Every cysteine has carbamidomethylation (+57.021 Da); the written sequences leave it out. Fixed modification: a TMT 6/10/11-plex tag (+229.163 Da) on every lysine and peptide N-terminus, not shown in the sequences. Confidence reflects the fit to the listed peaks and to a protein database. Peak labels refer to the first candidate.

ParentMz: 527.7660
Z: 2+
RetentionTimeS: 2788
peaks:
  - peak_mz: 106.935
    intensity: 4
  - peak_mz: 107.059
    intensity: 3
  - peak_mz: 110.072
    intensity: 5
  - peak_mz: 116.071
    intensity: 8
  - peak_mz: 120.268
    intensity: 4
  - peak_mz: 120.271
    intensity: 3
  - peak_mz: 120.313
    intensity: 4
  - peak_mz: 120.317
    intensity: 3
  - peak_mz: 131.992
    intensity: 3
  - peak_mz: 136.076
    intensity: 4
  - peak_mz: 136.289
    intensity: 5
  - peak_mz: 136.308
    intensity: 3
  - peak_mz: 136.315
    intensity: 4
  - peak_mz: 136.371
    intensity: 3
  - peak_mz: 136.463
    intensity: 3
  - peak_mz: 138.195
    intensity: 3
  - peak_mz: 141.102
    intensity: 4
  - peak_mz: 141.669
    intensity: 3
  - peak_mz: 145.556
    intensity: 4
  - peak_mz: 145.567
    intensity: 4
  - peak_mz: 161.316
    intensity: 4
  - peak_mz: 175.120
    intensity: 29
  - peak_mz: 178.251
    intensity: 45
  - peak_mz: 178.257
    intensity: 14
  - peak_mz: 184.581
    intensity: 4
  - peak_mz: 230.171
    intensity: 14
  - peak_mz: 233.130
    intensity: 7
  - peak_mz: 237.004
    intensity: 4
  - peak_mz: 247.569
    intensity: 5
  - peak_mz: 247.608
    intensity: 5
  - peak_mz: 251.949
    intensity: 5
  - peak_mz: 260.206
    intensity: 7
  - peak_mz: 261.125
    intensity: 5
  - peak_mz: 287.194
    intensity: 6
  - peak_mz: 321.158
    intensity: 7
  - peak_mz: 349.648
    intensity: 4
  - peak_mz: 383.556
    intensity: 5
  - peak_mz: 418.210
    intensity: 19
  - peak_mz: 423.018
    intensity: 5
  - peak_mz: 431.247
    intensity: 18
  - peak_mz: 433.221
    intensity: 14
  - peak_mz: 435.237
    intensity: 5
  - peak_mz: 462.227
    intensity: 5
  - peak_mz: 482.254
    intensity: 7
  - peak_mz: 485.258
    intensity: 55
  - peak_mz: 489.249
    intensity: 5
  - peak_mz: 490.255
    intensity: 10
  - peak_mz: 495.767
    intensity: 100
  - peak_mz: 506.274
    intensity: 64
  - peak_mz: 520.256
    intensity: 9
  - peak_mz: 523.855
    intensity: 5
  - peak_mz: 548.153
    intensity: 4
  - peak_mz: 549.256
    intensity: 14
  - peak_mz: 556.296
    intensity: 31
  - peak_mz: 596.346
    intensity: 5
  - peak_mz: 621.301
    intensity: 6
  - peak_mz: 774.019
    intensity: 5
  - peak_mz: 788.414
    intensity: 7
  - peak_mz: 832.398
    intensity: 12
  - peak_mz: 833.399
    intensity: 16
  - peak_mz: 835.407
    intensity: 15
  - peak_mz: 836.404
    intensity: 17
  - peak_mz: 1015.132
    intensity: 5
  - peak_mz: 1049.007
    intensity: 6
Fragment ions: 175.120 (y(1) +R), 435.237 (y(3) +PY), 506.274 (y(4) +A), 621.301 (y(5) +D), 287.194 (b(1) +G), 549.256 (b(3) +M[+15.9949]D), 321.158 (y(2)-NH3), 418.210 (y(3)-NH3), 489.249 (y(4)-NH3), 485.258 (b(3)-CH4SO), 556.296 (b(4)-CH4SO), 495.767 (precursor-CH4SO^2+), 136.076 (imm Y), 230.171 (whole tag)
Top hit: GM[+15.9949]DAPYR
Certainty: firm
Modifications: oxidation on M2
Monoisotopic mass: 1053.5116 Da
Precursor mass error: +5.5 ppm
Share of listed intensity explained: 51%
Protein match: Uncharacterized protein (Dhaf_4438, B8FVP1)
Position in protein: 34-40
Organism: Desulfitobacterium hafniense
Neutral mass: 1053.517 Da

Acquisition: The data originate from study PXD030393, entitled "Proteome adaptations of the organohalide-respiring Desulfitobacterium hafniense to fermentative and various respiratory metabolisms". Source species: Desulfitobacterium hafniense DCB-2. Experimental condition: strain: DCB-2; material: cells; extract: OFF-Gel peptide fraction; fraction: 03. Digestion enzyme: trypsin. The mass spectrometer used was Orbitrap Fusion Lumos, with HCD as the fragmentation method.